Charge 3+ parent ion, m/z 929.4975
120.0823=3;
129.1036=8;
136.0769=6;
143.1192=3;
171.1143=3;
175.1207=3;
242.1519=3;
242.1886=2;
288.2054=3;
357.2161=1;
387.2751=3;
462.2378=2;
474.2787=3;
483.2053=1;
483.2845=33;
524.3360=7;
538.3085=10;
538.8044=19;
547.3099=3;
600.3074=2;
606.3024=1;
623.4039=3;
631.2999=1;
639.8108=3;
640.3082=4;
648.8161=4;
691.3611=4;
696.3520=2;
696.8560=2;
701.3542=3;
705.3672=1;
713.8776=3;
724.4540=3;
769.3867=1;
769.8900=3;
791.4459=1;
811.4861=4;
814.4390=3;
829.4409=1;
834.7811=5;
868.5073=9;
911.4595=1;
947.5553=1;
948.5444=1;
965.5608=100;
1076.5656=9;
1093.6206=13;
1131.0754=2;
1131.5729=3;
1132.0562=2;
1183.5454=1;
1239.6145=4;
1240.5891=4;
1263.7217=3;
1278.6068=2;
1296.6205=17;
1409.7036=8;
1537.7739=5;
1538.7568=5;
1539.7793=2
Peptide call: RKLKDDQTLDFYGIQPGSTVHVLR
Probability correct: 0.90
Lower-ranked matches: nothing close
Formula: C124H200N36O37
Calculated monoisotopic mass: 2785.4875 Da
Bonds covered: 13 of 23
Source protein: Ubiquitin-like protein 7 (UBL7, Q96S82)
Taxon: Homo sapiens
Measured neutral mass: 2785.471 Da
Labelled peaks:
175.1207: y1 +R
288.2054: y2 +L
387.2751: y3 +V
524.3360: y4 +H
623.4039: y5 +V
724.4540: y6 +T
811.4861: y7 +S
868.5073: y8 +G
965.5608: y9 +P
483.2845: y9 2+
1093.6206: y10 +Q
547.3099: y10 2+
1263.7217: y12 +GI
1131.0754: y20 2+
834.7811: y22 3+ +LK
947.5553: y9-H2O
474.2787: y9-H2O 2+
538.3085: y10-H2O 2+
538.8044: y10-NH3 2+
143.1192: internal GI-CO
171.1143: internal GI
242.1519: internal IQ
242.1886: internal KL
357.2161: internal LKD
462.2378: internal YGIQ
120.0823: imm. F
136.0769: imm. Y
1131.5729: y20 2+ M+1

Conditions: The sample was prepared from Homo sapiens. The fragments were produced by HCD.